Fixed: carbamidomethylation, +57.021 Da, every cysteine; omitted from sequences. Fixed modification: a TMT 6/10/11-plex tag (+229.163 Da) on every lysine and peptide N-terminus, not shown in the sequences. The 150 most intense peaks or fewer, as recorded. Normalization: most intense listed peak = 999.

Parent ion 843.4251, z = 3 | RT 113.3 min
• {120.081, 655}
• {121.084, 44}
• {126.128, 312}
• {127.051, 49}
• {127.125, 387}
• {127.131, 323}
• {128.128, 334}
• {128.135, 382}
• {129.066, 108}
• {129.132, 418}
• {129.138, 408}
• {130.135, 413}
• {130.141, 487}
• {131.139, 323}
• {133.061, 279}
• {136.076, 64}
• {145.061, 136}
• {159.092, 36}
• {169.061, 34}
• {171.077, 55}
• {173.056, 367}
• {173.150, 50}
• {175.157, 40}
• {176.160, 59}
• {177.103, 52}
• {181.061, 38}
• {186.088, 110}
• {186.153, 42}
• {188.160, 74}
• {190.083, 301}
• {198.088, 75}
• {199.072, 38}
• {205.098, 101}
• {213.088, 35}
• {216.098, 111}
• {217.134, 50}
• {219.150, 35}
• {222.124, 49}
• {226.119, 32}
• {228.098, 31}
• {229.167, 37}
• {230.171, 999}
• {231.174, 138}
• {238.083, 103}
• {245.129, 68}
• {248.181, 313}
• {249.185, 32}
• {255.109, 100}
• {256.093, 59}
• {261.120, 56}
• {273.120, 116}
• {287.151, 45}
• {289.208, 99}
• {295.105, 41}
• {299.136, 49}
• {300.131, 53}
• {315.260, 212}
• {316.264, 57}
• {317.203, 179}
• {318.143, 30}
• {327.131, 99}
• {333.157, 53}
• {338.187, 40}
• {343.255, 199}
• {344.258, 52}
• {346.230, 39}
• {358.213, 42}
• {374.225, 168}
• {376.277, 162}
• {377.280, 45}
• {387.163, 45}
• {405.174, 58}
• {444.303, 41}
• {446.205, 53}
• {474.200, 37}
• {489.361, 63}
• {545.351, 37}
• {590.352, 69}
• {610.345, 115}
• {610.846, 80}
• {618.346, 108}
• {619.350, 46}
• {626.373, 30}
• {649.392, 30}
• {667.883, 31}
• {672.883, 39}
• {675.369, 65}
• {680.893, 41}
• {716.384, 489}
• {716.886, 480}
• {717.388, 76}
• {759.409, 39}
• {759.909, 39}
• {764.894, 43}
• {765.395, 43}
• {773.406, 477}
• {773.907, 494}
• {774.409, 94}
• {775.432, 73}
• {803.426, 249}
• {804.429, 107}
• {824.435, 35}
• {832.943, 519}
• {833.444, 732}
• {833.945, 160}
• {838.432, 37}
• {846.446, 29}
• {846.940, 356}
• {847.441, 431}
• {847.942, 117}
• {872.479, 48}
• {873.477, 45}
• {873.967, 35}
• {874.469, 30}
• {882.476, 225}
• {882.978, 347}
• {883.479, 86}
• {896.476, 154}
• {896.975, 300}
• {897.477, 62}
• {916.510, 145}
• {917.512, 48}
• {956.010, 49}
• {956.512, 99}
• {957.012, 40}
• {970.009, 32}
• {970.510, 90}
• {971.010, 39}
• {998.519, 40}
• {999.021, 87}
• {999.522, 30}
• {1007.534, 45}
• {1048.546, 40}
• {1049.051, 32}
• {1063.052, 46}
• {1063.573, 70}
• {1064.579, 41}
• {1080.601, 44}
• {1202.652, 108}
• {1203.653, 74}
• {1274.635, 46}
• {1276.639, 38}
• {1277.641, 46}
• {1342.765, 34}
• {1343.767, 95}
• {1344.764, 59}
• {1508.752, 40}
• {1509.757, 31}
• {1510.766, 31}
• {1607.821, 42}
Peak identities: 133.061 [y1]; 190.083 [y2]; 261.120 [y3]; 318.143 [y4]; 405.174 [y5]; 317.203 [b1]; 374.225 [b2]; 618.346 [b4]; 675.369 [b5]; 803.426 [b6]; 916.510 [b7]; 1063.573 [b8]; 610.345 [b9++]; 716.384 [b11++]; 773.406 [b12++]; 846.940 [b13++]; 896.476 [b14++]; 970.009 [b15++]; 998.519 [b16++]; 173.056 [y2-NH3]; 300.131 [y4-H2O]; 387.163 [y5-H2O]; 1202.652 [b9-NH3]; 764.894 [b12-NH3++]; 838.432 [b13-NH3++]; 289.208 [a1]; 346.230 [a2]; 590.352 [a4]; 775.432 [a6]; 186.088 [internal GAG]; 198.088 [internal SGA-H2O]; 216.098 [internal SGA]; 255.109 [internal GQS-H2O]; 273.120 [internal GQS]; 327.131 [internal PDN]; 333.157 [internal FGQ]; 474.200 [internal PDNF]; 120.081 [F immonium]; 230.171 [whole tag]; 126.128 [tag reporter]; 127.125 [tag reporter]; 127.131 [tag reporter]; 128.128 [tag reporter]; 128.135 [tag reporter]; 129.132 [tag reporter]; 129.138 [tag reporter]; 130.135 [tag reporter]; 130.141 [tag reporter]; 131.139 [tag reporter]; 121.084 [F immonium isotope]; 231.174 [whole tag isotope]; 610.846 [b9++ isotope]; 619.350 [b4 isotope]; 716.886 [b11++ isotope]; 717.388 [b11++ 2nd isotope]; 765.395 [b12-NH3++ isotope]; 773.907 [b12++ isotope]; 774.409 [b12++ 2nd isotope]; 804.429 [b6 isotope]; 847.441 [b13++ isotope]; 847.942 [b13++ 2nd isotope]; 896.975 [b14++ isotope]; 897.477 [b14++ 2nd isotope]; 917.512 [b7 isotope]; 999.021 [b16++ isotope]; 999.522 [b16++ 2nd isotope]; 1064.579 [b8 isotope]; 1203.653 [b9-NH3 isotope]
Hits:
- SGPFGQIFRPDNFVFGQSGAGN [99%]
Formula: C112[13C]4H167N30[15N]O33
Precursor error: +3.5 ppm
Matched intensity: 67%
Neutral mass: 2527.253 Da
Peptide ends: one end was not made by the enzyme
Order not shown by the fragments: P3-F4, P10-D11

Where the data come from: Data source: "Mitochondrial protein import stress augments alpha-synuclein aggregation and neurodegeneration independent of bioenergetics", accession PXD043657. organism=Mus musculus. The digesting enzyme was trypsin. Note that the instrument was Orbitrap Fusion Lumos.